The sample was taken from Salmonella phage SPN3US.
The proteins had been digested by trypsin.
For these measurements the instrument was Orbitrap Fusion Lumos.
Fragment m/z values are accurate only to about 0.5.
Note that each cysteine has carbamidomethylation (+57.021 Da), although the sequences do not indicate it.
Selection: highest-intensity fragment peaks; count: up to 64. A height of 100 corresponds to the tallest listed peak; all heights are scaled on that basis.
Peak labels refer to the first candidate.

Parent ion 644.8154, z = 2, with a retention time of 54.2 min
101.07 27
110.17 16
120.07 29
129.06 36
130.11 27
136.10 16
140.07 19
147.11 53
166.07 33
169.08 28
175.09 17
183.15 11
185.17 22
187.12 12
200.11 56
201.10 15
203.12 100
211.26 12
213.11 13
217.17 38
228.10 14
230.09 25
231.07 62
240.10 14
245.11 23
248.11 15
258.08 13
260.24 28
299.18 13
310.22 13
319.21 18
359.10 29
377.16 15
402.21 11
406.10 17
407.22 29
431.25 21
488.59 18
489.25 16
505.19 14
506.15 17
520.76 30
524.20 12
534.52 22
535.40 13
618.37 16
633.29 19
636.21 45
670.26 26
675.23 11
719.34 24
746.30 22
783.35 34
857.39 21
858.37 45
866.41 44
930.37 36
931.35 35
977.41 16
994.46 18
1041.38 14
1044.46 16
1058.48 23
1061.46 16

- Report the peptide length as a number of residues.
  The peptide is 10 residues long.

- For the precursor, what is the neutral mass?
  From (m/z − 1.00728) × 2 we get 1287.616 Da.

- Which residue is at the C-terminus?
  Lysine (K).

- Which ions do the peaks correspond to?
  203.12 (a(2)); 231.07 (b(2)); 147.11 (y(1)); 129.06 (y(1)-H2O); 930.37 (y(7)); 783.35 (y(6)); 359.10 (b(3)); 407.22 (y(3)); 120.07 (F immonium); 260.24 (y(2)); 1058.48 (y(8)); 506.15 (b(4)); 213.11 (b(2)-H2O)

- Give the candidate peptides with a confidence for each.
  TEQFM(ox)TQFLK, probability 99%

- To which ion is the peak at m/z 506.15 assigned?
  m/z 506.15 is b(4): the first 4 residues (TEQF), charge 1+.

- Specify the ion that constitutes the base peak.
  m/z 203.12 is labelled a(2), which refers to the first 2 residues (TE), charge 1+, minus CO.

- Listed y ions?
  y1, y2, y3, y6, y7 and y8.

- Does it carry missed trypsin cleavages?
  There are none.